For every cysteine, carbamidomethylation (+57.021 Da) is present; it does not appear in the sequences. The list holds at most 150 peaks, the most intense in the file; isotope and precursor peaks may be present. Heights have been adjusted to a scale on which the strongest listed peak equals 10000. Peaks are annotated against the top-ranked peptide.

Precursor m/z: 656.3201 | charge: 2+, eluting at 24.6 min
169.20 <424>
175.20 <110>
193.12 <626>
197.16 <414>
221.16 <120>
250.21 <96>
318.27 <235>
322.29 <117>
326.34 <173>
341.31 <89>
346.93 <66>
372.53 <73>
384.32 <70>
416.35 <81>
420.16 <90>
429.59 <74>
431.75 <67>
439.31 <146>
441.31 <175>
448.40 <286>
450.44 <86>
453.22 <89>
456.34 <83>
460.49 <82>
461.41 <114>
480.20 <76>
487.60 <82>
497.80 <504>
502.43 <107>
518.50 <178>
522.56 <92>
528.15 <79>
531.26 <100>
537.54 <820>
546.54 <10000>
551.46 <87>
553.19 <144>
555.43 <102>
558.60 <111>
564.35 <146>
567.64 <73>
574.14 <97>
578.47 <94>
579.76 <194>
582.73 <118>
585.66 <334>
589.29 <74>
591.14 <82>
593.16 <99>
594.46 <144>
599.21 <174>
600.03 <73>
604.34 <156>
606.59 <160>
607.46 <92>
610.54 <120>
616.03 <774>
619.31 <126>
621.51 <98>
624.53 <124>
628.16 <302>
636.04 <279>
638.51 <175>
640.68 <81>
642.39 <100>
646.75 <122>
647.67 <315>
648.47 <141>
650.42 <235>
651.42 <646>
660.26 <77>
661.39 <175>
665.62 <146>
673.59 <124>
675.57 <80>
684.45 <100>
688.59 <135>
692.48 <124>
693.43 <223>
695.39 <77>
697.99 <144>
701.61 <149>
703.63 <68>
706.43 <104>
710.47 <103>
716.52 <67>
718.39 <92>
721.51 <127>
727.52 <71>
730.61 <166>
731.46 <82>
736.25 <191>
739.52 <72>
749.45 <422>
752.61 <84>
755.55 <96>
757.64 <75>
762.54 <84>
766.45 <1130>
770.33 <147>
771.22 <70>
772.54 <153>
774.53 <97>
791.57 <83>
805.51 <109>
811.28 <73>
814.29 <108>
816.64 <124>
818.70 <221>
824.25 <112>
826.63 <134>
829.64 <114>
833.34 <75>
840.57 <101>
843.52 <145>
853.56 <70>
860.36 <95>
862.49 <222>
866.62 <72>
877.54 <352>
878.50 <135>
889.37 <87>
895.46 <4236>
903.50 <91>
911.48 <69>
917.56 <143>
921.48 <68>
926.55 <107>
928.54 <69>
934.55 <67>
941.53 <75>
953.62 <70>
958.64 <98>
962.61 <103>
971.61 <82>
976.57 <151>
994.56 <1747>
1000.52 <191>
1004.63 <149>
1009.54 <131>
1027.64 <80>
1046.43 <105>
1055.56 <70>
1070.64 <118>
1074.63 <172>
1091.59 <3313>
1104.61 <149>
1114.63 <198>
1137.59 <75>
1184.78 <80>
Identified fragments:
651.42  y5
766.45  y6
895.46  y7
448.40  y7++
994.56  y8
497.80  y8++
1091.59  y9
546.54  y9++
628.16  y10++
318.27  b3
862.49  b8
749.45  y6-NH3
877.54  y7-H2O
193.12  a2
537.54  y9-H2O++ or y4
878.50  y7-H2O 13C
Sequence: GYPVEDNSKFR
Est. probability: 0.99
Also possible: none close
Mods: none | Molecular formula: C58H86N16O19 | Mass error: +0.1 ppm | Cleavages seen: 7 of 10 | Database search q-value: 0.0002

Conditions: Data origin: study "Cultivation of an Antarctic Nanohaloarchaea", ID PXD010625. Recorded for this sample: run type: fraction series; organism: Candidatus Nanohaloarchaeum antarcticus with Halorubrum lacusprofundi (enrichment co-culture); material: cells (whole cell protein extract); extract: SDS-PAGE gel slice, in-gel trypsin digest; fraction: gel slice 52-95 kDa. The digest was prepared with trypsin. Acquisition instrument: Orbitrap Fusion Lumos. Fragment masses are of low resolution, good to about 0.5 m/z.